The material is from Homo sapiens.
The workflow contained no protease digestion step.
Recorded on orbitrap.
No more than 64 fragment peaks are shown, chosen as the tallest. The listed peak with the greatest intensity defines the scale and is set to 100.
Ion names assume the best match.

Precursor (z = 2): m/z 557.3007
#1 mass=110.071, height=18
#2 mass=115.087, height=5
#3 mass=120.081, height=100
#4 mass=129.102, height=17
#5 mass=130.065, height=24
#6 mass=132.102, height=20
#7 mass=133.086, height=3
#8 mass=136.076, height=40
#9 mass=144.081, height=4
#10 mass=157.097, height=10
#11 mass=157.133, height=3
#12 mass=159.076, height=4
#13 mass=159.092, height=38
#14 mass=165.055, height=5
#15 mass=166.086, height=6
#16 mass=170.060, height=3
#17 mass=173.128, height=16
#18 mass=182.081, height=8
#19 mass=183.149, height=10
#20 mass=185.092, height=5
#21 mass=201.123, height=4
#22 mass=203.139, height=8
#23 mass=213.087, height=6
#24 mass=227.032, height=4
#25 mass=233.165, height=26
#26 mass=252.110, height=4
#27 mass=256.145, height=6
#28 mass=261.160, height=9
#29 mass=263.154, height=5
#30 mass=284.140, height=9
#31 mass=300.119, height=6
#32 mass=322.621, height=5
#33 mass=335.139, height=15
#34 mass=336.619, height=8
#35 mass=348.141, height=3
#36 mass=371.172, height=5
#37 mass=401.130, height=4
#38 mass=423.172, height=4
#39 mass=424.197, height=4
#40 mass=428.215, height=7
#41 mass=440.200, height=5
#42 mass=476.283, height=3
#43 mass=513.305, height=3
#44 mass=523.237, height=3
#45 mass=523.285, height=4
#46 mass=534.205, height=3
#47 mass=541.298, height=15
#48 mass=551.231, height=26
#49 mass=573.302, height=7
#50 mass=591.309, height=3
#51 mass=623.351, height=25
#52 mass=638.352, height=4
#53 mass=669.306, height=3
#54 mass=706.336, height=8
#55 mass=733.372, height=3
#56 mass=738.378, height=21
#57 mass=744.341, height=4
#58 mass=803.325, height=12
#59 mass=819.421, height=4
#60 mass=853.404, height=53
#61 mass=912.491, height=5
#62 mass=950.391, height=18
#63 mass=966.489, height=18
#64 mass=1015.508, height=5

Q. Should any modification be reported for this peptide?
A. Modifications to report: none.

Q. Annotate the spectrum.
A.
mz,ion
132.10,y1 +L
203.14,y2 +A
573.30,y5 +PWS
185.09,b2 +SP
300.12,b3 +D
428.22,b4 +K
541.30,b5 +I
638.35,b6 +P
912.49,y8-NH3
523.29,b5-H2O
157.10,a2
513.31,a5
159.09,imm(W)

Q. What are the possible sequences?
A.
1. SPDKIPWSAL	high
Likely also present: FLDDSTLRF (2+, m/z 557.28): y1 166.09, b2 261.16, y5 623.35, y6 738.38, y7 853.40, y8 966.49